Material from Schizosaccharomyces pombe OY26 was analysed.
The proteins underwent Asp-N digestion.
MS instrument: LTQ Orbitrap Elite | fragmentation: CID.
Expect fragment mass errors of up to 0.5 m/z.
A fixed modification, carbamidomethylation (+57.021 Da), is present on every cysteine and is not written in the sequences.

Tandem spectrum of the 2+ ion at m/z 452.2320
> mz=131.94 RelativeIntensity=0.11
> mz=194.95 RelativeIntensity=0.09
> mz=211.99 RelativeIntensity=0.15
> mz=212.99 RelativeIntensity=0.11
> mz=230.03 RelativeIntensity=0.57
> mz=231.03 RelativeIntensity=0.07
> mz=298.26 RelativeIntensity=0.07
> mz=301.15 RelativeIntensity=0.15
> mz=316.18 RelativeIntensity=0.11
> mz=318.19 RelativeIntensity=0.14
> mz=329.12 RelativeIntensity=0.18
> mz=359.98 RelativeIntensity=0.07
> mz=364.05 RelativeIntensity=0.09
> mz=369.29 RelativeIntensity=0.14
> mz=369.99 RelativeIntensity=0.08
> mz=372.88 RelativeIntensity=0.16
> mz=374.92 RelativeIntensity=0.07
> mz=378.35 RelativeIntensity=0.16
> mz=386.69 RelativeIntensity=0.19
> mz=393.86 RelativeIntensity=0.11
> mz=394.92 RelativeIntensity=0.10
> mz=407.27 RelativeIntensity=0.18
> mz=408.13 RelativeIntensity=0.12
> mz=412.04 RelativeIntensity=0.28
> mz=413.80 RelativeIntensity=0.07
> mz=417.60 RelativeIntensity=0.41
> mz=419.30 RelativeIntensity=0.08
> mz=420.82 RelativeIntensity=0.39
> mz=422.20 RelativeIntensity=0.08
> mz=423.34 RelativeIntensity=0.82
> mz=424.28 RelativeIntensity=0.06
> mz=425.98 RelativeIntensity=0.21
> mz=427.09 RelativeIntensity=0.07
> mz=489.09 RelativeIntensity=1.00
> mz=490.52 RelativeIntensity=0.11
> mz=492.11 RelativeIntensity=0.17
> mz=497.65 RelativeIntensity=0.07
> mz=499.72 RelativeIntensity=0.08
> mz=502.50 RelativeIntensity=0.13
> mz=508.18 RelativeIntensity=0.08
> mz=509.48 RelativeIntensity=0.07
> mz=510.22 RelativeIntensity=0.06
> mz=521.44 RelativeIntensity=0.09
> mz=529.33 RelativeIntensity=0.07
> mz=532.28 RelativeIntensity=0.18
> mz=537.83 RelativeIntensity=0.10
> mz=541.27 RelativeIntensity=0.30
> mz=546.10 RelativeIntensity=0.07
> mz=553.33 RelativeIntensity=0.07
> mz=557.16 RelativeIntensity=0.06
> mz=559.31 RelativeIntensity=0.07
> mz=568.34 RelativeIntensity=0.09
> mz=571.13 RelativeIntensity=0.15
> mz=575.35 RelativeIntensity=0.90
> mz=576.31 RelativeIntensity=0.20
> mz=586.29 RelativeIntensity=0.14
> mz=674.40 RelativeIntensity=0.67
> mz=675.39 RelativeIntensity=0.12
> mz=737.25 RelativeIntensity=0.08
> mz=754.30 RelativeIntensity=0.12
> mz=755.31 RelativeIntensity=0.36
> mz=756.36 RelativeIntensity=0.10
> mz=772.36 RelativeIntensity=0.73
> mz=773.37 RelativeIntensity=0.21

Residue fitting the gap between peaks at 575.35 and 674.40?
Taking the difference yields 99.05, in agreement with valine (V), residue mass 99.07.

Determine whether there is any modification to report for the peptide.
No.

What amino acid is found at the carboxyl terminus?
Leucine or isoleucine, symbol L/I.

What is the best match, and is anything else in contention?
1. DNVKEWL, probability 99%

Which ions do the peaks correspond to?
{"211.99": "b2-H2O", "230.03": "b2", "301.15": "a3", "318.19": "y2", "329.12": "b3", "568.34": "b5-H2O", "575.35": "y4", "576.31": "y4 13C", "586.29": "b5", "674.40": "y5", "675.39": "y5 13C", "754.30": "b6-H2O", "755.31": "b6-NH3", "756.36": "b6-NH3 13C", "772.36": "b6", "773.37": "b6 13C"}

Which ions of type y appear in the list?
y2, y4 and y5.